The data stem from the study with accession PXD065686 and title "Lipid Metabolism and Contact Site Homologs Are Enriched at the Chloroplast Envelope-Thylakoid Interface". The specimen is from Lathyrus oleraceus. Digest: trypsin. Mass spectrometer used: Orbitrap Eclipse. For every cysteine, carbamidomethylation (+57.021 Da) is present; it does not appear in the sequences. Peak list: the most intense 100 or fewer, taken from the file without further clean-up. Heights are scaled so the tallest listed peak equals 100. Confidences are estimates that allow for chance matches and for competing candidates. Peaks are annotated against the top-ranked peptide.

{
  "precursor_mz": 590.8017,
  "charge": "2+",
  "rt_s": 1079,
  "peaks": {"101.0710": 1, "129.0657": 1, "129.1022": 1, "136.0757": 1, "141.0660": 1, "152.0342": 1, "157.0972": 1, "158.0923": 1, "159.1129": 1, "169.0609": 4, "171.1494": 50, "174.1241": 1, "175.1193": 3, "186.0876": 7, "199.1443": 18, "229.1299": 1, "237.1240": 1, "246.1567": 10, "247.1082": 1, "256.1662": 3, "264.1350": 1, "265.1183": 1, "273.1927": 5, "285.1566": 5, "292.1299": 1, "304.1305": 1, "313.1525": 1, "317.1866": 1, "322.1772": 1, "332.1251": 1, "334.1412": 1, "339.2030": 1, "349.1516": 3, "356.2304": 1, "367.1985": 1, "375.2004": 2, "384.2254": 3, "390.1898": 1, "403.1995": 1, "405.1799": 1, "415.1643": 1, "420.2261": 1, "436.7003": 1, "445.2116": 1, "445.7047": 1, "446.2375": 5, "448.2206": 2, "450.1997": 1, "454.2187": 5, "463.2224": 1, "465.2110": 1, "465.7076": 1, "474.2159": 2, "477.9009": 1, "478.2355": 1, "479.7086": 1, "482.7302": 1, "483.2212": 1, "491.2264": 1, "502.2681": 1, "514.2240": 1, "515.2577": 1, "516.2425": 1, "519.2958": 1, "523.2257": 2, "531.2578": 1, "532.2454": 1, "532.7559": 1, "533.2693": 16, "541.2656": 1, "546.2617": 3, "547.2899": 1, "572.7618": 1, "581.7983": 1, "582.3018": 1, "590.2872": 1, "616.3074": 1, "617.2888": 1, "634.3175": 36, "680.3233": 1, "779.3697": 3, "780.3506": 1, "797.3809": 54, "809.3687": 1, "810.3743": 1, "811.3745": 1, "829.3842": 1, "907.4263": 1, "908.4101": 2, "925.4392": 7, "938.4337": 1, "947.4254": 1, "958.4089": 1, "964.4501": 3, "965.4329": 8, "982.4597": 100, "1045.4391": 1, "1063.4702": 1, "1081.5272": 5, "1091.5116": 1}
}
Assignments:
m/z 101.0710: immonium Q
m/z 129.1022: int VG-CO
m/z 136.0757: immonium Y
m/z 157.0972: int VG
m/z 158.0923: y1-NH3+
m/z 171.1494: a2+
m/z 175.1193: y1+
m/z 186.0876: int GQ
m/z 199.1443: b2+
m/z 229.1299: y2-NH3+
m/z 237.1240: int YT-CO
m/z 246.1567: y2+
m/z 247.1082: int YT-H2O
m/z 256.1662: b3+
m/z 264.1350: int QY-CO
m/z 265.1183: int YT
m/z 285.1566: int VGQ
m/z 292.1299: int QY
m/z 349.1516: int GQY
m/z 356.2304: a4+
m/z 367.1985: b4-NH3+
m/z 375.2004: y3+
m/z 384.2254: b4+
m/z 390.1898: y7-H2O++
m/z 446.2375: y4+
m/z 448.2206: int VGQY
m/z 450.1997: int GQYT
m/z 454.2187: y8-H2O++
m/z 463.2224: y8++
m/z 482.7302: y9-H2O++
m/z 483.2212: y9-NH3++
m/z 515.2577: y5-H2O+
m/z 516.2425: y5-NH3+
m/z 519.2958: a5+
m/z 532.7559: y10-NH3++
m/z 533.2693: y5+
m/z 541.2656: y10++
m/z 547.2899: b5+
m/z 581.7983: prec-H2O++
m/z 582.3018: prec-H2O++ M+1
m/z 616.3074: y6-H2O+
m/z 617.2888: y6-NH3+
m/z 634.3175: y6+
m/z 779.3697: y7-H2O+
m/z 780.3506: y7-NH3+
m/z 797.3809: y7+
m/z 907.4263: y8-H2O+
m/z 908.4101: y8-NH3+
m/z 925.4392: y8+
m/z 964.4501: y9-H2O+
m/z 965.4329: y9-NH3+
m/z 982.4597: y9+
m/z 1081.5272: y10+
Putative peptide: VVGQYTSAEAR
ID confidence: near certain, 99%
Theoretical neutral mass: 1179.5884 Da
Share of listed intensity explained: 89%
From protein: Thioredoxin-like protein HCF164, chloroplastic (KIW84_024809, A0A9D4YHQ4)
Location: 238-248
Protein's organism: Pisum sativum